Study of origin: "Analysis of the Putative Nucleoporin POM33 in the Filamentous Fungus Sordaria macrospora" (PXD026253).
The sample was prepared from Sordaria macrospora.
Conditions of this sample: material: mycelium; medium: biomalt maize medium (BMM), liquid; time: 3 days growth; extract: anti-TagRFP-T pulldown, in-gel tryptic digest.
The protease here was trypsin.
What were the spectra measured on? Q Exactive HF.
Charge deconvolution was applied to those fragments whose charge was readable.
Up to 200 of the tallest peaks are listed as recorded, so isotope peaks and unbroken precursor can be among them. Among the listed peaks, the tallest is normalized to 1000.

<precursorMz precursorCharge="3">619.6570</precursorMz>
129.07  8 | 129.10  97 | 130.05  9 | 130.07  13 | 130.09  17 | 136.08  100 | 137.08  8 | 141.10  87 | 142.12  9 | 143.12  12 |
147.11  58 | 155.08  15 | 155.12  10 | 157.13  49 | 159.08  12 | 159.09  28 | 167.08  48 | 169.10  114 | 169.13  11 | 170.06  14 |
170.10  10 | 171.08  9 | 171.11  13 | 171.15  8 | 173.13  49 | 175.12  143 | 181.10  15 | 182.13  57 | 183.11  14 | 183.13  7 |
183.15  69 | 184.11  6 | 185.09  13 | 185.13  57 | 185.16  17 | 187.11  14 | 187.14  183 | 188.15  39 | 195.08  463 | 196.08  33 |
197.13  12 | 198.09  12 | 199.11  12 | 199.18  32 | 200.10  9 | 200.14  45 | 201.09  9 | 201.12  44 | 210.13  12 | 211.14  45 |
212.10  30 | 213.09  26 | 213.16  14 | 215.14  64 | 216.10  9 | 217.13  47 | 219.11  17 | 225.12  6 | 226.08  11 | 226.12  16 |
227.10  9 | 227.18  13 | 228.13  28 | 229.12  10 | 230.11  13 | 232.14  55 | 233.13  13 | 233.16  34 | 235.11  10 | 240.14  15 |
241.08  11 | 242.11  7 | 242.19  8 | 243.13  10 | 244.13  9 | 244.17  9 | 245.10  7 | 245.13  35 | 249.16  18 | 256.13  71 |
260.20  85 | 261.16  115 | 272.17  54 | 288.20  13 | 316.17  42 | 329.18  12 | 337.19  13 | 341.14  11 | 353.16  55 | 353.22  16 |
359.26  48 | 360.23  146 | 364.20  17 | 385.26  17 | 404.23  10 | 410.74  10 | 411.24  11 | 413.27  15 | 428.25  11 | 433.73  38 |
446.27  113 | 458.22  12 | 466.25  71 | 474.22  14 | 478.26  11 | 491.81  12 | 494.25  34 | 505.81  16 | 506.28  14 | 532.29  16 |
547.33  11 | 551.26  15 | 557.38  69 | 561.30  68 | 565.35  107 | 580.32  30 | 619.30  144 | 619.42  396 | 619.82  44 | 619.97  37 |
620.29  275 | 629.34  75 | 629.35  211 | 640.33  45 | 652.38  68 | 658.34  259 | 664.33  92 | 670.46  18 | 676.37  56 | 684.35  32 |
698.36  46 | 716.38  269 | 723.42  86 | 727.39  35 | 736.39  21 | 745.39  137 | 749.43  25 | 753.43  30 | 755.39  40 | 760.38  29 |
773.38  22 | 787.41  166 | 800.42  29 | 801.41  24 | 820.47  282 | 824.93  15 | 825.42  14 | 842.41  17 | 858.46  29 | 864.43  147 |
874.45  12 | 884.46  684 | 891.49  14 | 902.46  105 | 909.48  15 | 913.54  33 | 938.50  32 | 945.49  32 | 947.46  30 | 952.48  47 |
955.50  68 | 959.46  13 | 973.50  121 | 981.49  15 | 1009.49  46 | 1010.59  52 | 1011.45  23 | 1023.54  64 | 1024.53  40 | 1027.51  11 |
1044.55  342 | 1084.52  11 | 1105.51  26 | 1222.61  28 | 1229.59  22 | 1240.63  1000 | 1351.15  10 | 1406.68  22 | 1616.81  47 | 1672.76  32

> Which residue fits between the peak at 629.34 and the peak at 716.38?
A gap of 87.04 fits serine (S), residue mass 87.03.

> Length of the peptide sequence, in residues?
Peptide length = 17 residues.

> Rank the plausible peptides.
AKEESLPFAPASPM[Oxidation]LPR (confident)

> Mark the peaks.
y1 (175.12) | b2-H2O (182.13) | b2-NH3 (183.11) | b2-H2O isotope (183.13) | b2 (200.14) | APA internal (240.14) | PAS internal (256.13) | y2 (272.17) | PFA internal (316.17) | b3 (329.18) | y3 (385.26) | y8-H2O++ (433.73) | b4 (458.22) | KEES internal (474.22) | y9++ (478.26) | y4 (532.29) | y5-CH4SO (565.35) | y5 (629.34) | b6-H2O (640.33) | b6 (658.34) | y6-H2O (698.36) | y6 (716.38) | y7-CH4SO (723.42) | b7 (755.39) | y7 (787.41) | y8-CH4SO (820.47) | y8 (884.46) | b8 (902.46) | y9 (955.50) | b9 (973.50)

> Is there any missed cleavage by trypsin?
1, located after K2.